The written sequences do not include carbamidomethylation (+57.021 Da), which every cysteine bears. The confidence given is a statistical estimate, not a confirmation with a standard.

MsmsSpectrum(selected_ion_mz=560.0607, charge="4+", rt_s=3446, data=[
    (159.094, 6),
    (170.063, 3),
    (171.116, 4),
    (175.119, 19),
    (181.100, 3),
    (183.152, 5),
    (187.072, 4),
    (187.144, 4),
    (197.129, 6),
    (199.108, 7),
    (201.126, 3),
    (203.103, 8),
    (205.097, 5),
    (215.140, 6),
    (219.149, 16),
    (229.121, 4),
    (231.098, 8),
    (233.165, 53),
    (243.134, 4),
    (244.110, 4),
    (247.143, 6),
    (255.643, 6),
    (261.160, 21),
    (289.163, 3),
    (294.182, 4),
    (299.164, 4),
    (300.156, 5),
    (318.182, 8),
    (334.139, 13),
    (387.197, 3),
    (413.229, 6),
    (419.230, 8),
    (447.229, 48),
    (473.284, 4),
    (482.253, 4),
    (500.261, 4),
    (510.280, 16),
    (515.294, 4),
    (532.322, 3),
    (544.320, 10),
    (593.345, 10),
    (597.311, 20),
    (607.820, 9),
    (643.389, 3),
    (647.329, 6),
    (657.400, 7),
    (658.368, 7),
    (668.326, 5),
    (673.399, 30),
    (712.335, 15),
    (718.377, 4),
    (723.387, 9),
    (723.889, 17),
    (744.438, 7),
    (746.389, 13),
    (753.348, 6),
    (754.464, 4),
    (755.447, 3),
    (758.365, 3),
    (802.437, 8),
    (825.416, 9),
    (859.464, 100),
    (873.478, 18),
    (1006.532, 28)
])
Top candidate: KQGWFVKPTLVQLDSPTHR
Conf.: very strong
Not ruled out: none
PTMs: none
Molecular formula: C103H161N29O27
Calculated monoisotopic mass: 2236.2117 Da
Explained intensity: 20%
Cleavages seen: 10 of 18
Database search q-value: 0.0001
Protein match: L-glutamate gamma-semialdehyde dehydrogenase (pruA, Q1CZZ5)
Position in protein: 404-422
Organism: Myxococcus xanthus
Measured neutral mass: 2236.214 Da
Residues whose order the peaks leave open: K1-W4, K7-L10, V11-Q12, T17-H18
Peak labels: 175.119: y1+ +R, 413.229: y3+ +TH, 510.280: y4+ +P, 255.643: y4++, 597.311: y5+ +S, 299.164: y5++, 712.335: y6+ +D, 825.416: y7+ +L, 500.261: b4+, 647.329: b5+ +F, 746.389: b6+ +V, 593.345: b10++, 482.253: b4-H2O+, 159.094: immonium W

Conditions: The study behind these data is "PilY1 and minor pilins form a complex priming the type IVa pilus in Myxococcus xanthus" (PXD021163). The sample is from Myxococcus xanthus DK 1622. Cells lysed in 2% SLS at 95 °C, reduced (TCEP), alkylated (iodoacetamide), acetone precipitated, trypsin digested, C18 desalted; nanoLC C18 120 min gradient on Q Exactive Plus, data-dependent MS/MS, label-free quantification (iBAQ). Sample details: strain: DK1622 derivative. Digestion enzyme: trypsin.